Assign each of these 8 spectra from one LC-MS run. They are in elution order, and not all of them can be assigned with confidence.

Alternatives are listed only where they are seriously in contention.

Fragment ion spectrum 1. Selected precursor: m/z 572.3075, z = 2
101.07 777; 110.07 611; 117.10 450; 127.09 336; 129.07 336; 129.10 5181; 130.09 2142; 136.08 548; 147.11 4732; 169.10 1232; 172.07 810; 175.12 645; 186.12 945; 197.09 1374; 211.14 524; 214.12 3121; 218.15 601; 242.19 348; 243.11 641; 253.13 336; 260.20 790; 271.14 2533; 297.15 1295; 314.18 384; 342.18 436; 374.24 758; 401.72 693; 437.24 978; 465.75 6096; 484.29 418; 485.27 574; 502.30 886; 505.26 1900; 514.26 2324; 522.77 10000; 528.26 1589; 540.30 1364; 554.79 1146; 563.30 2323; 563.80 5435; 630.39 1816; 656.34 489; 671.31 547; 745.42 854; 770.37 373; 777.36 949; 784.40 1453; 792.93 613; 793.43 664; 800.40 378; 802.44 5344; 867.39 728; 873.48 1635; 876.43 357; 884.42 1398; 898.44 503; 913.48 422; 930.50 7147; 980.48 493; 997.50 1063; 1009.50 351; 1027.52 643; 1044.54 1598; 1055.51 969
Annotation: 147.11 -> y1; 260.20 -> y2; 374.24 -> y3; 502.30 -> y4; 630.39 -> y5; 745.42 -> y6; 802.44 -> y7; 401.72 -> y7^2; 873.48 -> y8; 437.24 -> y8^2; 930.50 -> y9; 465.75 -> y9^2; 1044.54 -> y10; 522.77 -> y10^2; 214.12 -> b2; 271.14 -> b3; 342.18 -> b4; 770.37 -> b8; 884.42 -> b9; 997.50 -> b10; 129.10 -> y1-18; 130.09 -> y1-17; 242.19 -> y2-18; 485.27 -> y4-17; 913.48 -> y9-17; 1027.52 -> y10-17; 514.26 -> y10-17^2; 197.09 -> b2-17; 253.13 -> b3-18; 867.39 -> b9-17; 980.48 -> b10-17; 186.12 -> a2; 314.18 -> a4; 563.30 -> parent-18^2; 563.80 -> parent-17^2; 129.07 -> int. GA; 172.07 -> int. NG; 243.11 -> int. QN; 101.07 -> imm Q
Peptide candidates:
1. VNGAGDKQNIK 0.99
Bond coverage: 10 of 10 | Specificity: one end was not made by the enzyme | Order not shown by the fragments: none

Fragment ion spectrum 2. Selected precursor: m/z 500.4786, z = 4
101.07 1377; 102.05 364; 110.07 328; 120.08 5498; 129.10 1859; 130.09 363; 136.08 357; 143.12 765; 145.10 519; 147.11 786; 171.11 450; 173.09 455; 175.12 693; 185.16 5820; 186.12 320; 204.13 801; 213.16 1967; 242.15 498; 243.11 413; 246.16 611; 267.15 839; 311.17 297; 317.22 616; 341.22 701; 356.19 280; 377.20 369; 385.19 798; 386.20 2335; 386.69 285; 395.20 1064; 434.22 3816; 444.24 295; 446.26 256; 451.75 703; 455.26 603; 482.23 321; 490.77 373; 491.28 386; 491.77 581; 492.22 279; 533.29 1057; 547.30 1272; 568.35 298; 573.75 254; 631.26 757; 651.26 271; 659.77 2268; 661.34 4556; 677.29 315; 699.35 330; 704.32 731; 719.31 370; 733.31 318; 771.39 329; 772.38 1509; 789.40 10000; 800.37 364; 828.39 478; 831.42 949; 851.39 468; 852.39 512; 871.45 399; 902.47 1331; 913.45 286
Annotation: 147.11 -> y1; 204.13 -> y2; 317.22 -> y3; 446.26 -> y4; 533.29 -> y5; 267.15 -> y5^2; 677.29 -> y12^2; 385.19 -> b3; 573.75 -> b9^2; 631.26 -> b10^2; 659.77 -> b11^2; 733.31 -> b12^2; 129.10 -> y1-18; 130.09 -> y1-17; 186.12 -> y2-18; 651.26 -> b11-17^2; 102.05 -> imm E; 120.08 -> imm F; 136.08 -> imm Y
Peptide candidates:
1. NRNPYDRDDDGFSELGK picked at isotope +1 0.99
Bond coverage: 10 of 16 | Order not shown by the fragments: N1-N3, P4-Y5, D6-D9

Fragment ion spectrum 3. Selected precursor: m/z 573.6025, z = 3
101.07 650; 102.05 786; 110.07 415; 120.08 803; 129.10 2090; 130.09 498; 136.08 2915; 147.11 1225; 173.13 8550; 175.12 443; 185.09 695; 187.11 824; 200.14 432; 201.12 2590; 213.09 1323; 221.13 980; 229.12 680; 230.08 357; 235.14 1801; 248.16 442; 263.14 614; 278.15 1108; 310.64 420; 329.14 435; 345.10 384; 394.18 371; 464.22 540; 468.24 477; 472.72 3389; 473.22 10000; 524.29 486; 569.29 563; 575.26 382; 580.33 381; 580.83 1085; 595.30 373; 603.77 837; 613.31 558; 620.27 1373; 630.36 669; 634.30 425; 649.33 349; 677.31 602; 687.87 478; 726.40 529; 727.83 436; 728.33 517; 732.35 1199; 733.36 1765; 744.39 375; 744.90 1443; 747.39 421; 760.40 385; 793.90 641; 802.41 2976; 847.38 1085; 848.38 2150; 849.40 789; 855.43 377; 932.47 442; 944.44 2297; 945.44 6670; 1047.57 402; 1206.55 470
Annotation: 147.11 -> y1; 394.18 -> y3; 620.27 -> y5; 310.64 -> y5^2; 613.31 -> b5; 726.40 -> b6; 855.43 -> b7; 129.10 -> y1-18; 130.09 -> y1-17; 595.30 -> b5-18; 101.07 -> imm Q; 102.05 -> imm E; 110.07 -> imm H; 120.08 -> imm F
Peptide candidates:
1. HIQSFIENEPESC(+57.02)K picked at isotope +1 0.80

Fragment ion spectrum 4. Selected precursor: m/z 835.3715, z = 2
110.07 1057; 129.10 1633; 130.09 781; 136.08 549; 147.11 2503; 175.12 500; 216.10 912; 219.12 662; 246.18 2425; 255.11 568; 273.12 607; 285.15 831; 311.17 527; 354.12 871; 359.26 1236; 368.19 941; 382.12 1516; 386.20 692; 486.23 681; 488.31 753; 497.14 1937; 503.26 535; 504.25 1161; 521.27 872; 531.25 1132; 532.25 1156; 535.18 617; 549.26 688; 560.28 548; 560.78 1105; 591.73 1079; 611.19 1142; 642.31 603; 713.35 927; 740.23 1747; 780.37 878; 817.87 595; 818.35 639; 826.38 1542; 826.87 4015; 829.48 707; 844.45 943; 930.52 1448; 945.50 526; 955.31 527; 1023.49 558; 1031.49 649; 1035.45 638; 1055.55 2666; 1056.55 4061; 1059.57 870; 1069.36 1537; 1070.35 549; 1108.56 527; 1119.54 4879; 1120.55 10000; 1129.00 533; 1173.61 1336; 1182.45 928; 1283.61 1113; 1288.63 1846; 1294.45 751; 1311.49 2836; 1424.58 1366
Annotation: 147.11 -> y1; 246.18 -> y2; 359.26 -> y3; 488.31 -> y4; 829.48 -> y7; 930.52 -> y8; 1059.57 -> y9; 1173.61 -> y10; 1288.63 -> y11; 713.35 -> y12^2; 382.12 -> b3; 497.14 -> b4; 611.19 -> b5; 740.23 -> b6; 955.31 -> b8; 1069.36 -> b9; 535.18 -> b9^2; 1182.45 -> b10; 591.73 -> b10^2; 1311.49 -> b11; 1424.58 -> b12; 129.10 -> y1-18; 130.09 -> y1-17; 1294.45 -> b11-17; 354.12 -> a3; 826.87 -> parent-17^2; 216.10 -> int. TN; 110.07 -> imm H
Peptide candidates:
1. C(+39.99)THDNETNNLEIVK 0.75

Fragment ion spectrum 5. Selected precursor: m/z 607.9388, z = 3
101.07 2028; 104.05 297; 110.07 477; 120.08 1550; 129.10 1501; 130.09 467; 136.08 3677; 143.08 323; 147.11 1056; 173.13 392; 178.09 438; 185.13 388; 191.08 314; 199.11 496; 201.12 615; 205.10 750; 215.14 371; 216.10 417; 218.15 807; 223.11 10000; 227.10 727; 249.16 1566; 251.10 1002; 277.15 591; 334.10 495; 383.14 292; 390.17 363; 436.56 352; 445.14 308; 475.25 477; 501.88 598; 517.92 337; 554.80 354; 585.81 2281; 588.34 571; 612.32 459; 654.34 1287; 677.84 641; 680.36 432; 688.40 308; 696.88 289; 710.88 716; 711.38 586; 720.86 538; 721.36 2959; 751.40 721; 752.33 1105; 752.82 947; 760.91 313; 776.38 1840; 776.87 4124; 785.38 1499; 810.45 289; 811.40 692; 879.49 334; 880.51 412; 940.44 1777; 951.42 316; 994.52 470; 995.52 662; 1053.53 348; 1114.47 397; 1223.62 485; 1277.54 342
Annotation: 147.11 -> y1; 951.42 -> y8; 1277.54 -> y10; 752.33 -> y12^2; 501.88 -> y12^3; 205.10 -> b2; 1114.47 -> b9; 129.10 -> y1-18; 130.09 -> y1-17; 104.05 -> imm M; 120.08 -> imm F; 136.08 -> imm Y
Peptide candidates:
1. FGLPEYYEDADKMDK picked at isotope +1 0.65

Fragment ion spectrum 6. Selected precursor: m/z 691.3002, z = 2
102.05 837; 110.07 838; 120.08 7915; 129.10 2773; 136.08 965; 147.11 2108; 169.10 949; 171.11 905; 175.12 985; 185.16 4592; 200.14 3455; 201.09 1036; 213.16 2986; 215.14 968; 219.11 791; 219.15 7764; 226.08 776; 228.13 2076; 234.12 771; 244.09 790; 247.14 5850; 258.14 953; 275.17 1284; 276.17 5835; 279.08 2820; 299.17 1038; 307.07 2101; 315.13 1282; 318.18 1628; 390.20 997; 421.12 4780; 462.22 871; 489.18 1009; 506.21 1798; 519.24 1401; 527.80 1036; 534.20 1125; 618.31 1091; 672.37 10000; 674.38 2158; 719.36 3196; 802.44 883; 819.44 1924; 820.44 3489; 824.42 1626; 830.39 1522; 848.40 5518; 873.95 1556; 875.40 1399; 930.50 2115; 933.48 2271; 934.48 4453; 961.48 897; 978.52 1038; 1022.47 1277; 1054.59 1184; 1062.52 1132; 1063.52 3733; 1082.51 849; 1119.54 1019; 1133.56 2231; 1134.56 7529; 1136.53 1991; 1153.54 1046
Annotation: 147.11 -> y1; 275.17 -> y2; 390.20 -> y3; 519.24 -> y4; 618.31 -> y5; 719.36 -> y6; 848.40 -> y7; 961.48 -> y8; 307.07 -> b2; 421.12 -> b3; 129.10 -> y1-18; 258.14 -> y2-17; 830.39 -> y7-18; 279.08 -> a2; 102.05 -> imm E; 136.08 -> imm Y
Peptide candidates:
1. C(+39.99)YNIETVEDQK 0.75

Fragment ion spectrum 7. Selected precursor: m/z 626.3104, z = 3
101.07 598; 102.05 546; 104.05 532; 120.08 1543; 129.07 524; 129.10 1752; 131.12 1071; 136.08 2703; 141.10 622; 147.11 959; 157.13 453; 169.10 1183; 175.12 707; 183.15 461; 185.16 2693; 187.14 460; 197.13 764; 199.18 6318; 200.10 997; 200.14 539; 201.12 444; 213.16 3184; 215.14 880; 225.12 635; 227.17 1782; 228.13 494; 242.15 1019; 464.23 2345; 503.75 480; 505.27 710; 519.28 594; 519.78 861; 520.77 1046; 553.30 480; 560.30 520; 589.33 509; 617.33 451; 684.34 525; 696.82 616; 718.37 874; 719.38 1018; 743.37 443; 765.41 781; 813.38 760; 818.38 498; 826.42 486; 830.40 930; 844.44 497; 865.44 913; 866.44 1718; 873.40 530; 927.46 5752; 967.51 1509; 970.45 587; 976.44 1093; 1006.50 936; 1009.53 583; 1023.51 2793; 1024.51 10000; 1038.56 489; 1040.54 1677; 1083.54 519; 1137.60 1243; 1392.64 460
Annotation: 147.11 -> y1; 553.30 -> y4; 684.34 -> y5; 813.38 -> y6; 976.44 -> y7; 1392.64 -> y11; 696.82 -> y11^2; 242.15 -> b2; 129.10 -> y1-18; 873.40 -> y14-17^2; 225.12 -> b2-17; 101.07 -> imm Q; 102.05 -> imm E; 104.05 -> imm M; 136.08 -> imm Y
Peptide candidates:
1. LQELSDTLYEMYKDK picked at isotope +1 0.90
Bond coverage: 7 of 14 | Order not shown by the fragments: L1-Q2, E3-L4, S5-L8, Y12-D14

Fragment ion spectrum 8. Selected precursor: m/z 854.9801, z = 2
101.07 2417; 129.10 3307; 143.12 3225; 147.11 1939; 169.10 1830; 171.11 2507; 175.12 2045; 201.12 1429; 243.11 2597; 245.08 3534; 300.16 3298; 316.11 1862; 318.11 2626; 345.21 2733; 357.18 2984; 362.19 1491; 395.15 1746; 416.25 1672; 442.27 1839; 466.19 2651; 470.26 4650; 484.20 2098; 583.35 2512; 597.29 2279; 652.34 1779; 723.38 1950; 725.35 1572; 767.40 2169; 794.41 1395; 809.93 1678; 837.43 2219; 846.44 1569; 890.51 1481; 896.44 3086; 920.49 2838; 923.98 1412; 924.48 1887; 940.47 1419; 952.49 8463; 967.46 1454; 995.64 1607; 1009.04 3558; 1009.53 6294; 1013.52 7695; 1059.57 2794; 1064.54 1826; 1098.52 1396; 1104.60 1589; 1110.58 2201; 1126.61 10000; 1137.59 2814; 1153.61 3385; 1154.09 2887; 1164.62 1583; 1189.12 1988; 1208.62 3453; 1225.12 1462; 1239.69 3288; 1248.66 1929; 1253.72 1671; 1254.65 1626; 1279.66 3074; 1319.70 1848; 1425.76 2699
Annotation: 147.11 -> y1; 345.21 -> y3; 416.25 -> y4; 1013.52 -> y10; 1126.61 -> y11; 1239.69 -> y12; 1425.76 -> y14; 171.11 -> b2; 470.26 -> b5; 583.35 -> b6; 129.10 -> y1-18; 143.12 -> a2; 300.16 -> int. IDA
Peptide candidates:
1. GIIDAILDGSID(-18.01)KAPTK 0.30
2. GIIDAILD(-18.01)GSIDKAPTK 0.30
3. GIIDAILDGS(-18.01)IDKAPTK 0.20

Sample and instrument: The proteins were cleaved with trypsin. Note that the data were acquired on Orbitrap Exploris 480 with HCD fragmentation.